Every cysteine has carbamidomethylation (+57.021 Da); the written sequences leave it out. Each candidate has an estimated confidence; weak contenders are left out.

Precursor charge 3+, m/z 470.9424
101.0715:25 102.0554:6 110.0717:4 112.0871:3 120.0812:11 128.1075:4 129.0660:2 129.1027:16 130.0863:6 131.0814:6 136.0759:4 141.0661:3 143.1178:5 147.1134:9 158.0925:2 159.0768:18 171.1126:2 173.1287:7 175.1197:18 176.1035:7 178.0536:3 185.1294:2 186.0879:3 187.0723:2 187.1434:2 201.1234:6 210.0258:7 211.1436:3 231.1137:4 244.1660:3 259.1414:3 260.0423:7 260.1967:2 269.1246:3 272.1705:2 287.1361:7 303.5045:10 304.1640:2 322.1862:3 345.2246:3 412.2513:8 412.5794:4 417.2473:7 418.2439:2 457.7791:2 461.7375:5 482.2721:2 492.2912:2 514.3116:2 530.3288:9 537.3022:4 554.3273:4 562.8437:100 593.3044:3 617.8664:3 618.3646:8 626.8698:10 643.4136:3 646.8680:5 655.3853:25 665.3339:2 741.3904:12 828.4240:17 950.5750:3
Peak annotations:
101.0715	imm. Q
102.0554	imm. E
112.0871	imm. R-NH3
131.0814	a2
141.0661	b2-H2O
158.0925	y1-NH3
159.0768	b2
175.1197	y1
186.0879	int GQ
211.1436	int PI
259.1414	a3
269.1246	b3-H2O
287.1361	b3
304.1640	y2
417.2473	y3
457.7791	y7 2+
482.2721	int PIRD
514.3116	y8 2+
530.3288	y4
554.3273	b10 2+
562.8437	y9 2+
617.8664	y10-H2O 2+
618.3646	y10-NH3 2+
626.8698	y10 2+
643.4136	y5
646.8680	y11-NH3 2+
655.3853	y11 2+
Rank 1: TGQPIRDIILER, secure, 99%
Formula: C61H107N19O19
Mass error: +4.5 ppm
Cleavages seen: 10 of 11
Observed mass: 1409.805 Da
Order not shown by the fragments: R6-D7

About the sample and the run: Origin (species): Cohnella sp. Sample details: strain: 56 VKM B-36720; genome: JAZDQE000000000; material: culture supernatant (secretome); extract: in-gel tryptic digest. Cleaved with trypsin. Which instrument and fragmentation? Q Exactive HF and HCD.